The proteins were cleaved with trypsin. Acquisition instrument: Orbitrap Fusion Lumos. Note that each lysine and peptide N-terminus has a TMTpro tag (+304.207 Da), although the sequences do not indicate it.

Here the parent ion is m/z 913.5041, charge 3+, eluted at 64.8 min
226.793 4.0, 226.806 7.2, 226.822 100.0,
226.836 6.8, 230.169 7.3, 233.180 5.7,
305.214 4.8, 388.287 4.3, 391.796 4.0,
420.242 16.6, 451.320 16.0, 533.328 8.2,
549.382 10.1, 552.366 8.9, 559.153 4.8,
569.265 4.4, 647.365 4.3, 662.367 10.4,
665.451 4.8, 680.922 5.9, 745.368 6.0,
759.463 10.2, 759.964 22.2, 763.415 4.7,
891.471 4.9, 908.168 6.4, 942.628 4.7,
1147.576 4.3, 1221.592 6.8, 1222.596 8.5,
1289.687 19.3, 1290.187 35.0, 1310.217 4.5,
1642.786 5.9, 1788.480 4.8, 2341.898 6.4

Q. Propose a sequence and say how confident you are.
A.
1) DLETQSQDGTFDKLTK, probability 0.99

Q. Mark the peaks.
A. 305.214 -> tag ion | 420.242 -> b1 | 451.320 -> y1 | 533.328 -> b2 | 549.382 -> y4^2+ | 552.366 -> y2 | 662.367 -> b3 | 665.451 -> y3 | 759.463 -> y8^2+ | 763.415 -> b4 | 891.471 -> b5 | 1221.592 -> b8 | 1222.596 -> b8 isotope

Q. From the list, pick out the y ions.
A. y1, y2, y3, y4 and y8.

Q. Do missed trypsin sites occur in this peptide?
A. Cleavage did not occur after K13; the total is 1.

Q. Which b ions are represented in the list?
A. b1, b2, b3, b4, b5 and b8.